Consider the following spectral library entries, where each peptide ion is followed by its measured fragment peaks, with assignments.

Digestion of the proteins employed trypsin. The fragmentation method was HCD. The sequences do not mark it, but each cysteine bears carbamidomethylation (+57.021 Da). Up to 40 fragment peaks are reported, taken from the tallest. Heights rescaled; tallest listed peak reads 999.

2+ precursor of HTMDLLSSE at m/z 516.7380
102.05	115	immonium E
110.07	227	immonium H
129.10	159	?
130.05	105	y1-18
136.08	471	?
147.08	81	internal SS-28
148.06	749	y1
173.09	101	?
175.07	182	internal SS
178.32	146	?
207.11	185	?
217.08	222	y2-18
235.09	767	y2
235.11	170	?
239.11	225	b2
281.15	280	?
282.15	298	?
286.10	258	?
295.14	108	?
304.11	107	y3-18
313.15	87	?
322.12	132	y3
341.15	126	?
467.17	106	b4-18
473.35	95	?
485.18	339	b4
546.28	136	?
570.27	181	a5
580.25	159	b5-18
598.26	999	b5
647.33	111	?
683.35	157	a6
689.38	186	?
693.34	216	b6-18
710.38	77	?
711.35	429	b6
760.41	107	?
780.37	324	b7-18
798.38	150	b7
889.50	97	?
Chance of being right: 0.99